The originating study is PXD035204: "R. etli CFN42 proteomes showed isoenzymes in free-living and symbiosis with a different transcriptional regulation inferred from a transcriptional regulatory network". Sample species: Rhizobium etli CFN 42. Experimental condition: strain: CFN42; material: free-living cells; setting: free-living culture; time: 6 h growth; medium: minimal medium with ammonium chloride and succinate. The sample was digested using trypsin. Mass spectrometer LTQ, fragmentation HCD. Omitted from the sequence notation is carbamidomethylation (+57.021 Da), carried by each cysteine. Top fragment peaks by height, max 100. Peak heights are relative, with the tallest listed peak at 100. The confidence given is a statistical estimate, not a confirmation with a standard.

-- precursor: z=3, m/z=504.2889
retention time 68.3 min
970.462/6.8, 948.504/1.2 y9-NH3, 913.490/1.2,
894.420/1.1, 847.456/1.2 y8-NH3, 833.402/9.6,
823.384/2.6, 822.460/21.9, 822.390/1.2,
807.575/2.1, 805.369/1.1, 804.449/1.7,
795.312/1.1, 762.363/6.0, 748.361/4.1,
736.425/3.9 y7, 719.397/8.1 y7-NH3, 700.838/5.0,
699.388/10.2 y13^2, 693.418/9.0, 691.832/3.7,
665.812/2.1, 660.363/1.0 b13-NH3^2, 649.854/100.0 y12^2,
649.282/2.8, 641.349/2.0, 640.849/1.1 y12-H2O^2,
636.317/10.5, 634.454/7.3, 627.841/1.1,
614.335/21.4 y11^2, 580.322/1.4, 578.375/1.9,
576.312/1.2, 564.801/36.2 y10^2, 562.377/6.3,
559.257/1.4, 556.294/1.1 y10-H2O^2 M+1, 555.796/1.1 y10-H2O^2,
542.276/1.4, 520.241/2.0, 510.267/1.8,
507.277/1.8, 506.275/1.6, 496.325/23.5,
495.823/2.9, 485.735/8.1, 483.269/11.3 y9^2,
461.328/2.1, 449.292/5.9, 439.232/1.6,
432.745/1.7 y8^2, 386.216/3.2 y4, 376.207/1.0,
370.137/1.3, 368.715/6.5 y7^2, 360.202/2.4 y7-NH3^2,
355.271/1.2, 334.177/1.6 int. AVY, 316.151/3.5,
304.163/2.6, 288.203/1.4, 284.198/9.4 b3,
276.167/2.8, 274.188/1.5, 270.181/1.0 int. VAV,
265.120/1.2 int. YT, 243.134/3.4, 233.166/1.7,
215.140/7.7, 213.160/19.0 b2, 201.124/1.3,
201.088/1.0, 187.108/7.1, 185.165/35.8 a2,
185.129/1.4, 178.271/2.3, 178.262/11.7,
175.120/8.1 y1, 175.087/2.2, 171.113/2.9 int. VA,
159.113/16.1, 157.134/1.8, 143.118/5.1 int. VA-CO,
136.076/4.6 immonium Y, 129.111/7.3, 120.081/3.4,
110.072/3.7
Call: IVAVYTQPPRPGGR
Confidence: very high, 99%
Modified residues: none | Formula: C68H111N21O18 | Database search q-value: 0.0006 | Source protein: Methionyl-tRNA formyltransferase (fmt, Q2KD50) | Organism: Rhizobium etli | Precursor neutral mass: 1509.845 Da | Residues the ladder does not order: P8-R10, P11-G13